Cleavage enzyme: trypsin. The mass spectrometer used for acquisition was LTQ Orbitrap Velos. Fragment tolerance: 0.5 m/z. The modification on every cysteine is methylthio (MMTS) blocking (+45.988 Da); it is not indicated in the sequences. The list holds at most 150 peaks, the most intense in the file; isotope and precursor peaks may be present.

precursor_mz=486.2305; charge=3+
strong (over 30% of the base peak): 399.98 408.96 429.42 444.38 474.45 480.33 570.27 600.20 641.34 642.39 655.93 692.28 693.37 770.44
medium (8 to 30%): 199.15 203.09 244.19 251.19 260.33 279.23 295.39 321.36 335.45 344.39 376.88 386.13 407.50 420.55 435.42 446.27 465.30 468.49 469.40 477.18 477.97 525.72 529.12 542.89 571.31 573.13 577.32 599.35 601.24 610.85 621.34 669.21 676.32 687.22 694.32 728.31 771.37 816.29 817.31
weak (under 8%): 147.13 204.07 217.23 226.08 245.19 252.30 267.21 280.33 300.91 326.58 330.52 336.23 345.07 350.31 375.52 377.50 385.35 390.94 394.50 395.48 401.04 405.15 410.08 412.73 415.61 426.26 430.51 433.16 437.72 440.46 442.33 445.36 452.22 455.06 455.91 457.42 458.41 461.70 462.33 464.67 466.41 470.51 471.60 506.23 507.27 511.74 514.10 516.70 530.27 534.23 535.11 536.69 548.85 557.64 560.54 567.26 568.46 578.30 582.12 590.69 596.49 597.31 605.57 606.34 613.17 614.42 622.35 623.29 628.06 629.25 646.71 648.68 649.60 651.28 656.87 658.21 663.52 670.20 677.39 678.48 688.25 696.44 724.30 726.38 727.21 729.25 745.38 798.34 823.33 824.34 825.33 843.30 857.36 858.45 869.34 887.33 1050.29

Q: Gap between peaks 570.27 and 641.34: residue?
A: Taking the difference yields 71.07, in agreement with alanine (A), residue mass 71.04.

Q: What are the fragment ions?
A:
641.34 y5
570.27 y4
444.38 b8(2+)
600.20 b5
480.33 p-H2O(3+)
655.93 b11(2+)
429.42 y7(2+)
642.39 y5 M+1
408.96 b7(2+)
770.44 y6
816.29 b7
599.35 b10(2+)
386.13 a3 or y6(2+)
571.31 y4 M+1
344.39 b6(2+)
669.21 b6-H2O
687.22 b6
529.12 b4
601.24 b5 M+1
525.72 b9(2+)
321.36 y5(2+)
771.37 y6 M+1
817.31 b7 M+1
857.36 y7
688.25 b6 M+1
887.33 b8
670.20 b6-H2O M+1
530.27 b4 M+1
147.13 y1
1050.29 b9
858.45 y7 M+1

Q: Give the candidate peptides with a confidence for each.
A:
#1 HFEDASEAYFIK: 0.99

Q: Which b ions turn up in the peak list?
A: b4, b5, b6, b7, b8, b9, b10 and b11.

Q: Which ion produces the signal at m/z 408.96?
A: m/z 408.96 is labelled b7(2+), which refers to the first 7 residues (HFEDASE), charge 2+.

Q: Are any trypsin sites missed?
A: Zero.